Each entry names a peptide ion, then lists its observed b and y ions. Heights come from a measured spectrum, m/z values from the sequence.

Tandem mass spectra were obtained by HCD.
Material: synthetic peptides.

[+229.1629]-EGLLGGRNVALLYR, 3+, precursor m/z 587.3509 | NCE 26
```text
mz 175.119, I 1000, assignment y1
mz 338.182, I 100, assignment y2
mz 359.213, I 180, assignment b1
mz 451.266, I 150, assignment y3
mz 456.777, I 710, assignment b7++
mz 513.798, I 250, assignment b8++
mz 559.825, I 70, assignment y10++
mz 564.350, I 190, assignment y4
mz 598.851, I 220, assignment b10++
mz 616.367, I 60, assignment y11++
mz 635.388, I 450, assignment y5
mz 642.402, I 190, assignment b4
mz 655.393, I 630, assignment b11++
mz 699.424, I 50, assignment b5
mz 701.420, I 210, assignment y13++
mz 711.935, I 930, assignment b12++
mz 734.456, I 120, assignment y6
mz 793.467, I 800, assignment b13++
mz 848.499, I 220, assignment y7
```

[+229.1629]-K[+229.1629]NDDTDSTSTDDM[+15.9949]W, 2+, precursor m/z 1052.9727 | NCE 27
```text
mz 352.133, I 110, assignment y2
mz 467.159, I 50, assignment y3
mz 582.186, I 30, assignment y4
mz 587.428, I 50, assignment b1
mz 617.819, I 20, assignment b7++
mz 668.343, I 60, assignment b8++
mz 683.234, I 60, assignment y5
mz 701.471, I 20, assignment b2
mz 711.859, I 60, assignment b9++
mz 762.383, I 90, assignment b10++
mz 770.266, I 60, assignment y6
mz 816.498, I 190, assignment b3
mz 819.897, I 590, assignment b11++
mz 871.314, I 20, assignment y7
mz 877.410, I 1000, assignment b12++
mz 931.525, I 180, assignment b4
mz 950.928, I 540, assignment b13++
mz 958.346, I 100, assignment y8
mz 1032.573, I 30, assignment b5
mz 1147.599, I 230, assignment b6
mz 1174.421, I 30, assignment y10
mz 1234.632, I 30, assignment b7
mz 1289.447, I 20, assignment y11
mz 1335.679, I 50, assignment b8
mz 1422.711, I 30, assignment b9
mz 1523.759, I 10, assignment b10
mz 1638.786, I 20, assignment b11
mz 1753.813, I 10, assignment b12
```

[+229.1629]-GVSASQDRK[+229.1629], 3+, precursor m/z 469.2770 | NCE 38
```text
mz 266.692, I 950, assignment y2++
mz 287.192, I 190, assignment b1
mz 324.206, I 130, assignment y3++
mz 376.276, I 1000, assignment y1
mz 386.260, I 320, assignment b2
mz 431.751, I 160, assignment y5++
mz 467.269, I 100, assignment y6++
mz 473.292, I 550, assignment b3
mz 510.785, I 190, assignment y7++
mz 532.377, I 110, assignment y2
mz 544.329, I 680, assignment b4
mz 560.320, I 210, assignment y8++
mz 631.361, I 500, assignment b5
mz 759.420, I 120, assignment b6
mz 874.447, I 350, assignment b7
```

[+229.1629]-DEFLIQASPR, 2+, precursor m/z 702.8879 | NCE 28
```text
mz 175.119, I 230, assignment y1
mz 272.172, I 290, assignment y2
mz 345.197, I 1000, assignment b1
mz 359.204, I 120, assignment y3
mz 430.241, I 150, assignment y4
mz 474.240, I 480, assignment b2
mz 558.299, I 180, assignment y5
mz 621.308, I 230, assignment b3
mz 671.383, I 240, assignment y6
mz 734.392, I 570, assignment b4
mz 784.468, I 250, assignment y7
mz 847.476, I 480, assignment b5
mz 931.536, I 430, assignment y8
mz 975.535, I 270, assignment b6
mz 1046.572, I 230, assignment b7
mz 1060.579, I 440, assignment y9
mz 1133.604, I 410, assignment b8
```

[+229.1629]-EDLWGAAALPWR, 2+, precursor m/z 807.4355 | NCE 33
```text
mz 175.119, I 390, assignment y1
mz 359.213, I 280, assignment b1
mz 361.198, I 20, assignment y2
mz 458.251, I 320, assignment y3
mz 474.240, I 1000, assignment b2
mz 571.335, I 60, assignment y4
mz 587.324, I 290, assignment b3
mz 642.372, I 60, assignment y5
mz 713.409, I 70, assignment y6
mz 773.403, I 160, assignment b4
mz 784.446, I 70, assignment y7
mz 830.425, I 110, assignment b5
mz 841.468, I 260, assignment y8
mz 901.462, I 130, assignment b6
mz 972.499, I 120, assignment b7
mz 1027.547, I 160, assignment y9
mz 1043.536, I 230, assignment b8
mz 1140.631, I 230, assignment y10
mz 1156.620, I 170, assignment b9
mz 1255.658, I 80, assignment y11
mz 1439.752, I 20, assignment b11
```

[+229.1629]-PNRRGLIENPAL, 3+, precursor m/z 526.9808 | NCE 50
```text
mz 132.102, I 289, assignment y1
mz 203.139, I 108, assignment y2
mz 300.192, I 108, assignment y3
mz 377.238, I 133, assignment b4++
mz 405.748, I 217, assignment b5++
mz 441.266, I 205, assignment b2
mz 462.290, I 434, assignment b6++
mz 518.833, I 337, assignment b7++
mz 583.354, I 879, assignment b8++
mz 597.367, I 145, assignment b3
mz 640.375, I 1000, assignment b9++
```

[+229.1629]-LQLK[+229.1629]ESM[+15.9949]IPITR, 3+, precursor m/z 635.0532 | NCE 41
```text
mz 175.119, I 1000, assignment y1
mz 276.167, I 119, assignment y2
mz 343.254, I 488, assignment b1
mz 389.251, I 36, assignment y3
mz 471.313, I 667, assignment b2
mz 486.303, I 571, assignment y4
mz 535.852, I 417, assignment b5++
mz 579.368, I 643, assignment b6++
mz 584.397, I 179, assignment b3
mz 599.388, I 322, assignment y5
mz 652.886, I 298, assignment b7++
mz 709.428, I 107, assignment b8++
mz 780.953, I 24, assignment y11++
mz 814.497, I 36, assignment b10++
mz 865.020, I 24, assignment b11++
mz 962.498, I 12, assignment y8
mz 1070.697, I 24, assignment b5
mz 1157.729, I 36, assignment b6
```

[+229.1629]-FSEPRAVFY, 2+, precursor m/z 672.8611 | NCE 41
```text
mz 182.081, I 70, assignment y1
mz 329.150, I 110, assignment y2
mz 377.239, I 220, assignment b1
mz 423.737, I 200, assignment b5++
mz 459.256, I 50, assignment b6++
mz 464.271, I 300, assignment b2
mz 499.255, I 10, assignment y4
mz 508.790, I 40, assignment b7++
mz 582.324, I 10, assignment b8++
mz 593.313, I 1000, assignment b3
mz 655.356, I 30, assignment y5
mz 690.366, I 50, assignment b4
mz 752.409, I 910, assignment y6
mz 881.452, I 20, assignment y7
mz 917.504, I 10, assignment b6
mz 968.484, I 100, assignment y8
```

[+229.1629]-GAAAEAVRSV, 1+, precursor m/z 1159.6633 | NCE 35
```text
mz 287.192, I 100, assignment b1
mz 358.229, I 280, assignment b2
mz 361.219, I 120, assignment y3
mz 429.266, I 460, assignment b3
mz 460.288, I 50, assignment y4
mz 500.303, I 470, assignment b4
mz 531.325, I 480, assignment y5
mz 629.346, I 1000, assignment b5
mz 660.367, I 40, assignment y6
mz 700.383, I 900, assignment b6
mz 731.405, I 50, assignment y7
mz 799.451, I 480, assignment b7
mz 802.442, I 60, assignment y8
mz 873.479, I 40, assignment y9
mz 955.552, I 260, assignment b8
mz 1042.584, I 80, assignment b9
```

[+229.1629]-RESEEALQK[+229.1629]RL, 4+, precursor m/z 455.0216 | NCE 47
```text
mz 132.102, I 30, assignment y1
mz 193.639, I 340, assignment b1++
mz 258.161, I 160, assignment b2++
mz 288.203, I 70, assignment y2
mz 301.677, I 120, assignment b3++
mz 323.234, I 30, assignment y3++
mz 366.198, I 500, assignment b4++
mz 386.271, I 90, assignment b1
mz 387.263, I 190, assignment y4++
mz 430.719, I 1000, assignment b5++
mz 443.805, I 70, assignment y5++
mz 466.238, I 450, assignment b6++
mz 479.324, I 100, assignment y6++
mz 510.628, I 80, assignment b9+++
mz 522.780, I 90, assignment b7++
mz 543.845, I 50, assignment y7++
mz 586.809, I 50, assignment b8++
mz 602.346, I 20, assignment b3
mz 608.367, I 50, assignment y8++
mz 651.883, I 20, assignment y9++
mz 731.389, I 40, assignment b4
mz 773.519, I 10, assignment y4
mz 860.431, I 130, assignment b5
mz 931.468, I 70, assignment b6
mz 1044.552, I 30, assignment b7
mz 1172.611, I 10, assignment b8
```